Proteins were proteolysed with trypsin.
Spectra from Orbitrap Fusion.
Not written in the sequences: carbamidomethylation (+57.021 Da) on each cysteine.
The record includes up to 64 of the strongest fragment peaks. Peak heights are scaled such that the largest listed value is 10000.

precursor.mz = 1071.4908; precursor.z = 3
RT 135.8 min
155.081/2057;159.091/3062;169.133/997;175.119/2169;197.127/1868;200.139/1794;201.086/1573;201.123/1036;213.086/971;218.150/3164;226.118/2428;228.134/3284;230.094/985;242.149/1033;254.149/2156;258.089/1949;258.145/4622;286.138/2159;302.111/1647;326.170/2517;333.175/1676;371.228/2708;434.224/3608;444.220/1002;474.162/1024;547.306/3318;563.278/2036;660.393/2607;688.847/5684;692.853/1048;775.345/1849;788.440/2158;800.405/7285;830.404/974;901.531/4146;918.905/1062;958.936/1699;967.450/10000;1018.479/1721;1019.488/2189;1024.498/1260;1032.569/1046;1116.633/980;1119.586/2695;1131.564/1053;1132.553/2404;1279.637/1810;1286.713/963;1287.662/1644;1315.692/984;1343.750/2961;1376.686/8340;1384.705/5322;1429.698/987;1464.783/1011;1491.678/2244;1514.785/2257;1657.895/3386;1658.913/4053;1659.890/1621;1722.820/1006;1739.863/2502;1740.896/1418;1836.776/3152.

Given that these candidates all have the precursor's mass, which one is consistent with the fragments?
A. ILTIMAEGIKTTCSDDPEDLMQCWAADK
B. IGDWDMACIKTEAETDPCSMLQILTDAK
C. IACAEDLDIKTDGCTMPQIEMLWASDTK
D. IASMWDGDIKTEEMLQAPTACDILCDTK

B
Matched b and y ion counts: 1 for A, 16 for B, 0 for C and 0 for D.

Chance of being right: 0.99
Interpreted peaks:
m/z 159.09: imm(W)
m/z 200.14: y2-H2O
m/z 201.12: y2-NH3
m/z 218.15: y2
m/z 258.15: a3
m/z 286.14: b3
m/z 333.18: y3
m/z 434.22: y4
m/z 474.16: internal GDWD
m/z 547.31: y5
m/z 660.39: y6
m/z 688.85: y12^2+
m/z 788.44: y7
m/z 901.53: y8
m/z 1032.57: y9
m/z 1119.59: y10
m/z 1132.55: y20^2+
m/z 1279.64: y11
m/z 1376.69: y12
m/z 1491.68: b13
m/z 1836.78: b16